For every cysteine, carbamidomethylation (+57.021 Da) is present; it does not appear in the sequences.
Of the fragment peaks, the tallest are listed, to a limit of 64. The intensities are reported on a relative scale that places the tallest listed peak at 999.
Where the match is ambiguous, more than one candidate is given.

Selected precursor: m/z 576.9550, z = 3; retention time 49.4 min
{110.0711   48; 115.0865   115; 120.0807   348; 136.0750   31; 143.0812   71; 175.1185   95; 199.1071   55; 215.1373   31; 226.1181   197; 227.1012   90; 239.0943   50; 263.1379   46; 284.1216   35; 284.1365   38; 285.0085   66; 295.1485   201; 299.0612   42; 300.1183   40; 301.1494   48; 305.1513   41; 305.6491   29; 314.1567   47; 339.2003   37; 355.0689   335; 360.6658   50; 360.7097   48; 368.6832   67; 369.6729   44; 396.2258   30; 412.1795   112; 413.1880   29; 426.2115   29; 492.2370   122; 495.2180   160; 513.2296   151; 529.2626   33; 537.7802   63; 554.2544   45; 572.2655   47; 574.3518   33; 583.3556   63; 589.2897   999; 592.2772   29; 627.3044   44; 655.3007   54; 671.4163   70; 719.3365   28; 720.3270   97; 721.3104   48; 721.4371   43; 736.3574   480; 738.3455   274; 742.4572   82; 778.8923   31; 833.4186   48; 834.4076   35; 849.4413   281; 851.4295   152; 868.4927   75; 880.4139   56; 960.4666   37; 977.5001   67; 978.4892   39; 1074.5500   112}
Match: AAPEGQTPQIFPWMR [high, 99%]
Elemental formula: C79H117N21O21S
From protein: Homeobox protein Hox-B5 (HOXB5, P09067)
Position in protein: 167-181
Order not shown by the fragments: P3-Q6, W13-M14
Fragment matches:
  115.0865 a2
  120.0807 immonium F
  143.0812 b2
  175.1185 y1
  199.1071 TP internal
  226.1181 PQ internal
  227.1012 PE internal
  284.1216 PEG internal
  284.1365 PW internal
  295.1485 y4++
  339.2003 PQI internal
  368.6832 y5++
  412.1795 PEGQ internal
  492.2370 y3
  513.2296 PEGQT internal
  529.2626 y8-NH3++
  537.7802 y8++
  554.2544 b6
  572.2655 y4-NH3
  589.2897 y4
  627.3044 a7
  655.3007 b7
  719.3365 y5-NH3
  736.3574 y5
  849.4413 y6
  880.4139 b9
  960.4666 y7-NH3
  977.5001 y7
  1074.5500 y8

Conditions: The sample comes from Homo sapiens. Tandem mass spectra were obtained by HCD.